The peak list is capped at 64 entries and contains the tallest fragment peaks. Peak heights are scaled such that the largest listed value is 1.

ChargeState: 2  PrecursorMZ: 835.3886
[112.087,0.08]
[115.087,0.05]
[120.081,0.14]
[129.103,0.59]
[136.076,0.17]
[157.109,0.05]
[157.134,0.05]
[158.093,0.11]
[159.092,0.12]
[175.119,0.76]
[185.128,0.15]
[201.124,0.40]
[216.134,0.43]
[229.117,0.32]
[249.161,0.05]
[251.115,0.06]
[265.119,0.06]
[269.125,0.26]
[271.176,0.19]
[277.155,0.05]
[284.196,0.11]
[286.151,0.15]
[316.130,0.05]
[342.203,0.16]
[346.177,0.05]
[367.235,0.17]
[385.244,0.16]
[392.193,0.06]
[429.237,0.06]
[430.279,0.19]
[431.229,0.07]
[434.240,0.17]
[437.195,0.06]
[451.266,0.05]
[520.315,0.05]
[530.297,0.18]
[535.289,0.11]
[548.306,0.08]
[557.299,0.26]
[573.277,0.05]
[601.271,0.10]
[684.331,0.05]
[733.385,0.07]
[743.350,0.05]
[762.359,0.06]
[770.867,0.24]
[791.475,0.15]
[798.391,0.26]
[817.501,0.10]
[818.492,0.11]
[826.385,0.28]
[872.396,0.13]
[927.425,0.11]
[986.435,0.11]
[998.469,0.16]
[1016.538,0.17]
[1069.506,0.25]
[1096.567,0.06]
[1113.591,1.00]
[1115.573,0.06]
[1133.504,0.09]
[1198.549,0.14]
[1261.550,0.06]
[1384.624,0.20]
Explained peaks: y1 = 175.119, parent-18^2+ = 826.385, b2-17 = 269.125, y7 = 798.391, y10 = 1069.506, y13^2+ = 770.867, y12 = 1384.624, imm(Y) = 136.076, y9 = 998.469, b2 = 286.151, imm(F) = 120.081, y11 = 1198.549, b7 = 872.396, imm(W) = 159.092, y8 = 927.425, y1-17 = 158.093, b9 = 986.435, b4 = 601.271, b10 = 1133.504, imm(R-17) = 112.087, y13-17^2+ = 762.359, y3-17 = 392.193, b11 = 1261.550, a4 = 573.277, b6 = 743.350, y1-18 = 157.109
Candidate: ERWEAAEGGFQYAR
Confidence: 0.99
Mods: none
Elemental formula: C74H104N22O23
Theoretical neutral mass: 1668.7645 Da
Source protein: Methylenetetrahydrofolate reductase 1 (NCU07690, Q7S830)
Position in protein: 119-132
Species: Neurospora crassa

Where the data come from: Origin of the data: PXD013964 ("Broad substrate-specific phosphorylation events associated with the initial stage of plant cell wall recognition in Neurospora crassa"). The sample was obtained from Neurospora crassa. Experimental condition: strain: FGSC 2489; genotype: wild type; medium: Vogel's salts, pre-grown on 2% sucrose; treatment: D-galacturonic acid + L-rhamnose; dose: 1 mM each; time: 2 minute. The protein sample was treated with trypsin for digestion. The measurements were made on Q Exactive.